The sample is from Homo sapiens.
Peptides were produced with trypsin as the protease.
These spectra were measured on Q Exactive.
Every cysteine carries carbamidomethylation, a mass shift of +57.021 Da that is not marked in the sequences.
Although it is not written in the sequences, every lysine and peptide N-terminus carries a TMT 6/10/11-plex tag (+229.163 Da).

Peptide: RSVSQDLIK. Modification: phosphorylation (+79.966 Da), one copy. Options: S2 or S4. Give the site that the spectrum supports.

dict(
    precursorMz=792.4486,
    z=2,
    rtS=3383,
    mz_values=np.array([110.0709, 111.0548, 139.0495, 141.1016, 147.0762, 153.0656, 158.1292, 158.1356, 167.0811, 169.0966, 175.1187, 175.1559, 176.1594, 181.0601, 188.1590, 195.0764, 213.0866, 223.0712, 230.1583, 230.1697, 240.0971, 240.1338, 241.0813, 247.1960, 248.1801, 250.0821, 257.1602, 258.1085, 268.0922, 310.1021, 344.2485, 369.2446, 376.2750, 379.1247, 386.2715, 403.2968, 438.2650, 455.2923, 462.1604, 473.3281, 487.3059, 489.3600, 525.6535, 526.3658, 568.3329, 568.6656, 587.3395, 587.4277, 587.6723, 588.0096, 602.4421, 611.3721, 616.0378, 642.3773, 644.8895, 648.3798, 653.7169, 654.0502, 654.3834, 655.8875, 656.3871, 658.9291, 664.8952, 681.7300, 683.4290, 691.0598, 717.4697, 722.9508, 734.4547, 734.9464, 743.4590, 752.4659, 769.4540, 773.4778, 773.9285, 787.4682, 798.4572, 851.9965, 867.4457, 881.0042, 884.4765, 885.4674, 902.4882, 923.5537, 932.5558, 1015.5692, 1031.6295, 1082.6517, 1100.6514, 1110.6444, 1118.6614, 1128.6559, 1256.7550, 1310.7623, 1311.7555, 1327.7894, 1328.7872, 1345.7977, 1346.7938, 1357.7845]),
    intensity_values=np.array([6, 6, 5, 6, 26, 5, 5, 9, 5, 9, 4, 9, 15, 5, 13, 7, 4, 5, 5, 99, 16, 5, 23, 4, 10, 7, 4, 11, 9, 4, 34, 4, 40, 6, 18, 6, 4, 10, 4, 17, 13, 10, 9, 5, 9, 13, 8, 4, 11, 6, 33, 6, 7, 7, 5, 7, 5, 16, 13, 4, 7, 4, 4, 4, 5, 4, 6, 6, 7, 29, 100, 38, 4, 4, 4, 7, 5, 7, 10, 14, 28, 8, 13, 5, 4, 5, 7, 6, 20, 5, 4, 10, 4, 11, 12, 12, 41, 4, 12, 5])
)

S2 fits y6 at 932.5558 and y7 at 1031.6295; the alternative, S4, fails to. The site of modification is S2; the peptide is RS(+79.97)VSQDLIK.

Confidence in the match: 95%
Labelled peaks:
| m/z | ion |
|---|---|
| 376.2750 | y1 |
| 489.3600 | y2 |
| 602.4421 | y3 |
| 717.4697 | y4 |
| 932.5558 | y6 |
| 1031.6295 | y7 |
| 386.2715 | b1 |
| 1100.6514 | y8-H3PO4 |
| 455.2923 | b2-H3PO4 |
| 769.4540 | b5-H3PO4 |
| 884.4765 | b6-H3PO4 |
| 1110.6444 | b8-H3PO4 |
| 743.4590 | precursor-H3PO4 2+ |
| 230.1697 | whole tag |